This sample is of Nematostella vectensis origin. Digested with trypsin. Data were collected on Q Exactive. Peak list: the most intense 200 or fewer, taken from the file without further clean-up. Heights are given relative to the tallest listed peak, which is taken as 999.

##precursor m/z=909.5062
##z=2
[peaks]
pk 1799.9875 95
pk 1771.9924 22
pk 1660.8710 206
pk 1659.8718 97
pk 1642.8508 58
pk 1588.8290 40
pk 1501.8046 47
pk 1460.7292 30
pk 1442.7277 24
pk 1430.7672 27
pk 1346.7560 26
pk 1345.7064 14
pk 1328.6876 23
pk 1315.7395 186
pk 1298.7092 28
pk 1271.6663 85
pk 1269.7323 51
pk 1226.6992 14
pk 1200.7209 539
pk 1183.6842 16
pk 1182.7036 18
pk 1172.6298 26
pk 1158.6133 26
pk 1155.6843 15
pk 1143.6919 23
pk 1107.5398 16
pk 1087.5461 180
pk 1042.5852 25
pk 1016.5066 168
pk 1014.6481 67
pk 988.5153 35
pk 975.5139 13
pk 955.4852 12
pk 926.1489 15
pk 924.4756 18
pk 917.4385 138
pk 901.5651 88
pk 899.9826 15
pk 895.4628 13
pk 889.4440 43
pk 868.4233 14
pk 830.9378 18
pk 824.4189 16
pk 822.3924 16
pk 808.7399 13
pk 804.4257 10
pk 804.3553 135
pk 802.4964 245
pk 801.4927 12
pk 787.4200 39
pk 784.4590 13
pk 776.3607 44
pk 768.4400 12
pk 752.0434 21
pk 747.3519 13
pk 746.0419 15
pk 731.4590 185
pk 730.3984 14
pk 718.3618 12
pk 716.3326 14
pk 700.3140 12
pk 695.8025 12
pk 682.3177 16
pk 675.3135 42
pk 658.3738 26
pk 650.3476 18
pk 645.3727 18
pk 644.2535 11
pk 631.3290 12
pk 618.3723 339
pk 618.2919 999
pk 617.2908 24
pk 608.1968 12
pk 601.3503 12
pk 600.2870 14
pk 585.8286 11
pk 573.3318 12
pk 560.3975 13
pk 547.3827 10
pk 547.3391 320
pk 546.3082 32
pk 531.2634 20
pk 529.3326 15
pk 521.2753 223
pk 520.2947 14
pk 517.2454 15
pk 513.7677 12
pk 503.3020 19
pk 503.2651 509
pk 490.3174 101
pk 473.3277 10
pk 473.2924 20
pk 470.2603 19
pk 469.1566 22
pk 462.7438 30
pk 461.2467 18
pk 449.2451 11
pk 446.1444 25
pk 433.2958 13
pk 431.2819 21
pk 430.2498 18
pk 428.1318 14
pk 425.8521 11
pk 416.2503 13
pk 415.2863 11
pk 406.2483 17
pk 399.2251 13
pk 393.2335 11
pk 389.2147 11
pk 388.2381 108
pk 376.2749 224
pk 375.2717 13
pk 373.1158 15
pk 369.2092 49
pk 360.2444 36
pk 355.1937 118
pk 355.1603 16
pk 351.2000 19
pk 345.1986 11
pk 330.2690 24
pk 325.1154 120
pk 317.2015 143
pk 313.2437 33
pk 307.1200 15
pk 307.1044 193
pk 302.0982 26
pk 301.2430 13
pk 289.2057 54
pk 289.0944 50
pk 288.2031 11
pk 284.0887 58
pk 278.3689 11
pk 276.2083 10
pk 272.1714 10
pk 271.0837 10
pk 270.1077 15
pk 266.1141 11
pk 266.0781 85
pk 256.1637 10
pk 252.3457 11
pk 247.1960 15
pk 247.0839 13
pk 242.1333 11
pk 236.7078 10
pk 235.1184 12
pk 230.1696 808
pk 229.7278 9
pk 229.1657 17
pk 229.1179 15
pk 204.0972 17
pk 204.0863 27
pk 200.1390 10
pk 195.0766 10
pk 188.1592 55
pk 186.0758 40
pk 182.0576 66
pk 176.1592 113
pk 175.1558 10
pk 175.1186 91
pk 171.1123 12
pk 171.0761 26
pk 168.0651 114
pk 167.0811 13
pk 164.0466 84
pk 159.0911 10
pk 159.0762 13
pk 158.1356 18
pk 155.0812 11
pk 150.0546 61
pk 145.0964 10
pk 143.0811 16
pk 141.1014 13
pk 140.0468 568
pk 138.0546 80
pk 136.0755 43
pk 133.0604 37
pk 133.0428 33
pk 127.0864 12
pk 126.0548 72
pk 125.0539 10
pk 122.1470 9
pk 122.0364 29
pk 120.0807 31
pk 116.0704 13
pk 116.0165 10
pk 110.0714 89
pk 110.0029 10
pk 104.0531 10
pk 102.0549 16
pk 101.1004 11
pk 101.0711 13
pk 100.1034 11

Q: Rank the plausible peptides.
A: (tmt)-SADDGELVAIAGNK(tmt)
Probability correct: 0.99
Other possibilities: none found

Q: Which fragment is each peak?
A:
* 376.27 = y(1)+
* 490.32 = y(2)+
* 547.34 = y(3)+
* 618.37 = y(4)+
* 731.46 = y(5)+
* 802.50 = y(6)+
* 901.57 = y(7)+
* 1014.65 = y(8)+
* 1143.69 = y(9)+
* 1200.72 = y(10)+
* 1315.74 = y(11)+
* 658.37 = y(11)++
* 1430.77 = y(12)+
* 1501.80 = y(13)+
* 317.20 = b(1)+
* 388.24 = b(2)+
* 503.27 = b(3)+
* 618.29 = b(4)+
* 675.31 = b(5)+
* 804.36 = b(6)+
* 917.44 = b(7)+
* 1016.51 = b(8)+
* 1087.55 = b(9)+
* 1271.67 = b(11)+
* 1328.69 = b(12)+
* 1442.73 = b(13)+
* 473.29 = y(2)-NH3+
* 601.35 = y(4)-NH3+
* 1182.70 = y(10)-H2O+
* 1183.68 = y(10)-NH3+
* 1298.71 = y(11)-NH3+
* 600.29 = b(4)-H2O+
* 289.21 = a(1)+
* 360.24 = a(2)+
* 776.36 = a(6)+
* 889.44 = a(7)+
* 988.52 = a(8)+
* 171.11 = VA internal
* 256.16 = AIA internal
* 302.10 = ADD internal
* 399.23 = GELV internal
* 102.05 = immonium E
* 230.17 = whole tag